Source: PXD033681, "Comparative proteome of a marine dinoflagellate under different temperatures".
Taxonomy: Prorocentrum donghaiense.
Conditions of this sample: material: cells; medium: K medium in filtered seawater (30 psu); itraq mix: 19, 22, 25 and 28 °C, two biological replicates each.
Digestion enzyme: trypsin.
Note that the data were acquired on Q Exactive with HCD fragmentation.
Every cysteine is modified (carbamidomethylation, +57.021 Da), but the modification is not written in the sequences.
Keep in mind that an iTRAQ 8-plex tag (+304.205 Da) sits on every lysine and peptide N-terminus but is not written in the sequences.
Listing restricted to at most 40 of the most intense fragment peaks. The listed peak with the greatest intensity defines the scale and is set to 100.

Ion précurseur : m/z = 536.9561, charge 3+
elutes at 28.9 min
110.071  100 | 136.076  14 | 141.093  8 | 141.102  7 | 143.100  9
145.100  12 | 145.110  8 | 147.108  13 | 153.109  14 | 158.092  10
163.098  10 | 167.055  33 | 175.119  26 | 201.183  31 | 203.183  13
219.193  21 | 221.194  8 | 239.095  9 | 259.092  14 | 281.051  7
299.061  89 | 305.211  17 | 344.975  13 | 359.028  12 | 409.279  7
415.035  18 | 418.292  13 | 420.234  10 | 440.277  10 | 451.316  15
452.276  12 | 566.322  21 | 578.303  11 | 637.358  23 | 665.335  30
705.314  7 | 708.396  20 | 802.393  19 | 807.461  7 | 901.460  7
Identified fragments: [(175.119, "y1 +R"), (578.303, "y5"), (665.335, "y6 +S"), (802.393, "y7 +H"), (901.460, "y8 +V"), (452.276, "b1 +F"), (566.322, "b2 +N"), (637.358, "b3 +A"), (708.396, "b4 +A"), (807.461, "b5 +V"), (158.092, "y1-NH3"), (110.071, "Imm-H"), (305.211, "cleaved tag")]
Peptide: FNAAVHSAQGFR (very strong, 99%)
Modifications: only the fixed ones | Calculated monoisotopic mass: 1607.8475 Da | Error: -0.7 ppm | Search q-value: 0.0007 | Neutral mass: 1607.846 Da